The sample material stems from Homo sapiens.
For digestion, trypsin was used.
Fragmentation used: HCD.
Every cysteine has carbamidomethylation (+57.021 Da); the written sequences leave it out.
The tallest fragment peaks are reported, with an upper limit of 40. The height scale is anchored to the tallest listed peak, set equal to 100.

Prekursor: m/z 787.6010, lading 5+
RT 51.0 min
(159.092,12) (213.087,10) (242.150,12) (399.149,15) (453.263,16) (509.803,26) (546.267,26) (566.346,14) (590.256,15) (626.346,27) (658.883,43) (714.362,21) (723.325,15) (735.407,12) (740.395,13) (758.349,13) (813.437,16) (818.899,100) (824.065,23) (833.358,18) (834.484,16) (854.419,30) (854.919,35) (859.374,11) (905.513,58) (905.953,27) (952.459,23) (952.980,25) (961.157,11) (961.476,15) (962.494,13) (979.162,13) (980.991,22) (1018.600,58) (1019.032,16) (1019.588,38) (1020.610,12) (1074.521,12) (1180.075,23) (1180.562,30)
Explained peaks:
ion	m/z
W immonium	159.092
int. PD	213.087
int. LQ	242.150
y15(3+)	546.267
y5	626.346
b7	735.407
y15(2+)	818.899
b8	834.484
y16(2+)	854.419
y16(2+) 13C	854.919
b9	905.513
y19(2+)	980.991
b10	1018.600
y23(2+)	1180.075
Sequence: LPQPEAVVALLQGMQPDGEGPVAPGGWHNGPHAPWAPR
Confidence: 90%
Alternatives: none in contention
Modified residues: none; Molecular formula: C178H265N51O49S; Precursor mass error: +3.9 ppm; Bond coverage: 9 of 37; Source protein: Protein scribble homolog (SCRIB, Q14160); Protein's organism: Homo sapiens; Measured neutral mass: 3932.969 Da; Order taken from the database: L1-V7, L11-Q15, P16-E19, G20-V22, P24-A33, P34-R38